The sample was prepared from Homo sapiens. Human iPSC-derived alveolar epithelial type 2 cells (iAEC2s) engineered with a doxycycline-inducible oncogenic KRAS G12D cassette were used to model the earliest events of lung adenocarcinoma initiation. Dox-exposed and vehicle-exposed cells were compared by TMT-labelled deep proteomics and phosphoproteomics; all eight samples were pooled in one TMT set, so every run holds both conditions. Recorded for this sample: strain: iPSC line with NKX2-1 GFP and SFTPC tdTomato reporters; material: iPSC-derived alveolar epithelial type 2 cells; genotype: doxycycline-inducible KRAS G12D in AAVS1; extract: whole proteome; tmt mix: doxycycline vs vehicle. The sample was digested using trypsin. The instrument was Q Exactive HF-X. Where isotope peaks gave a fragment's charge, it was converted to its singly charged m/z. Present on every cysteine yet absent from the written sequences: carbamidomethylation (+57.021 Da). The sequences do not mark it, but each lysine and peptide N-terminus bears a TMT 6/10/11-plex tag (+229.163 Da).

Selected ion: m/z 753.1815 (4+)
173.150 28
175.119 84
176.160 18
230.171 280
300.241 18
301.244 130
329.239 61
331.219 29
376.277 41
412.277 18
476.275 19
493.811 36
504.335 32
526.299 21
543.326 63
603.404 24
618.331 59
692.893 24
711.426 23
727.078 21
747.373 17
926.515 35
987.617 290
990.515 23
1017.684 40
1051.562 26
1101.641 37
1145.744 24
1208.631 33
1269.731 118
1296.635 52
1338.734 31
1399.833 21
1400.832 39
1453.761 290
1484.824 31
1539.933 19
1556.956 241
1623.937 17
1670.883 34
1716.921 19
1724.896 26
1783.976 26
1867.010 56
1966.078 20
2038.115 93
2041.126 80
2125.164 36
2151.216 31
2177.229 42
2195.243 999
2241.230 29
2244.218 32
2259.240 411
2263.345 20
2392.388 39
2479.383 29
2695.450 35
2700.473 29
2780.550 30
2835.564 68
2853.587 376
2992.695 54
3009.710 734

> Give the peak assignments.
230.171	tag ion
331.219	b1
376.277	y1
504.335	y2
603.404	y3
618.331	b4
747.373	b5
1017.684	y5
1145.744	y6
1338.734	b8
1453.761	b9
1539.933	y10-NH3
1556.956	y10
2263.345	y14
2392.388	y15
3009.710	parent

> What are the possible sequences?
1. TATDEAYKDPSNLQGKVQK: near certain

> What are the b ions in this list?
b1, b4, b5, b8 and b9.

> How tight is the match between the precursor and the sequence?
Error in ppm: +0.5 (calculated m/z 753.1811).

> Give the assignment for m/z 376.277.
The ion y1 gives the peak at m/z 376.277; it corresponds to the last residue (K), charge 1+.

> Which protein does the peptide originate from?
Spectrin alpha chain, non-erythrocytic 1 (SPTAN1, Q13813), residues 595 to 613.